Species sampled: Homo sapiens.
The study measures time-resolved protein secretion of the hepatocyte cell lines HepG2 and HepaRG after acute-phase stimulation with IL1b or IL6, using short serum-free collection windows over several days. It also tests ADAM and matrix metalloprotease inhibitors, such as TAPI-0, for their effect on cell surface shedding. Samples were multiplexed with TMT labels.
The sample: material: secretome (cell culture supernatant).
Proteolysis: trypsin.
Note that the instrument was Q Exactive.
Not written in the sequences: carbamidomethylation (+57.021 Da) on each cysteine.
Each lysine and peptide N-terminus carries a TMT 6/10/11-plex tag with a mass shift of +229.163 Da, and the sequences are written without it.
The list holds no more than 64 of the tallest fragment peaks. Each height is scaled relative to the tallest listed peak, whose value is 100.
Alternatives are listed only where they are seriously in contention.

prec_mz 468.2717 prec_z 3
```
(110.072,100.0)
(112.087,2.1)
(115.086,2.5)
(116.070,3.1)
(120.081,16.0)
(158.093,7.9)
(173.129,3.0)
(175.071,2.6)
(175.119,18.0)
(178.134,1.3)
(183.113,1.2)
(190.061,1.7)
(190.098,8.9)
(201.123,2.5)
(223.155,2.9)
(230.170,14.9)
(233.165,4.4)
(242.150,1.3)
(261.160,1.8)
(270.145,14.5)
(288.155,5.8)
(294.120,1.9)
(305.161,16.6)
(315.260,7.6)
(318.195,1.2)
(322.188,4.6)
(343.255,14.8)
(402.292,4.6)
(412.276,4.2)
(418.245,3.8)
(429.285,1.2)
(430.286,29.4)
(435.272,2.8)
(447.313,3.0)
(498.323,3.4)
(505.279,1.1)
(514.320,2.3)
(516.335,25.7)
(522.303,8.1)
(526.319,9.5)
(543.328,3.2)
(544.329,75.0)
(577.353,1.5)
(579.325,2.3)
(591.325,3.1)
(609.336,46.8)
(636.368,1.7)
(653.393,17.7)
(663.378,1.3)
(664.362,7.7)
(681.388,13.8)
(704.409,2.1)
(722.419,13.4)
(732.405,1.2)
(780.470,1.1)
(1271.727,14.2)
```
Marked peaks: {"110.072": "Imm-H", "112.087": "Imm-R-NH3", "120.081": "Imm-F", "158.093": "y1-NH3", "173.129": "int(IS-CO)", "175.071": "int(SS)", "175.119": "y1", "183.113": "int(IS-H2O)", "201.123": "int(IS)", "230.170": "tag ion", "233.165": "int(LF-CO)", "261.160": "int(LF)", "270.145": "int(ISS-H2O)", "288.155": "int(ISS)", "305.161": "y2-NH3", "315.260": "a1", "322.188": "y2", "343.255": "b1", "402.292": "a2", "412.276": "b2-H2O", "418.245": "y3-NH3", "430.286": "b2", "435.272": "y3", "505.279": "y4-NH3", "516.335": "a3", "522.303": "y4", "526.319": "b3-H2O", "544.329": "b3", "591.325": "y5-H2O", "609.336": "y5", "653.393": "a4", "663.378": "b4-H2O", "664.362": "b4-NH3", "681.388": "b4", "704.409": "y6-H2O", "722.419": "y6"}
Peptide call: LSNHISSLFR
Probability correct: 99%
Chemical formula: C60[13C]4H104N17[15N]O17
Calculated monoisotopic mass: 1401.7931 Da
Precursor error: +0.1 ppm
Share of listed intensity explained: 89%
Backbone bonds with an ion: 9 of 9
Organism: Homo sapiens
Measured neutral mass: 1401.793 Da